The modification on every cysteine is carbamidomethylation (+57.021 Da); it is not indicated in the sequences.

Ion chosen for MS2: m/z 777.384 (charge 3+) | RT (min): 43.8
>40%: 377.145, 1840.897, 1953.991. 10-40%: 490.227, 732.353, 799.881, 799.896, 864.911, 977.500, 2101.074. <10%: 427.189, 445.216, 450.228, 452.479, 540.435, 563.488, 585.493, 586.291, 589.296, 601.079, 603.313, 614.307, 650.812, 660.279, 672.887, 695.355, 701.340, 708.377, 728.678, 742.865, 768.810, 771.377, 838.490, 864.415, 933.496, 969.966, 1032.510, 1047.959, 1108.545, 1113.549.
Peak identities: {"933.496": "y9+", "650.812": "y12++", "742.865": "y14++", "771.377": "y15++", "799.896": "y16++", "864.415": "y17++", "1840.897": "y18+", "1953.991": "y19+", "977.500": "y19++", "2101.074": "y20+", "1108.545": "y21++", "377.145": "b3+", "490.227": "b4+", "603.313": "b5+", "732.353": "b6+", "586.291": "b5-NH3+"}
Peptide matches:
1) NDFILEGGALDHDGN[Deamidated]GTILTTR (75%)
Precursor neutral mass: 2329.130 Da

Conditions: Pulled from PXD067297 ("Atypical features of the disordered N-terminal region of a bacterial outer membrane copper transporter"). Material from Caulobacter vibrioides NA1000 was analysed. Conditions of this sample: strain: NA1000; medium: PYE. Proteins were subjected to digestion with trypsin. Instrument: timsTOF Pro.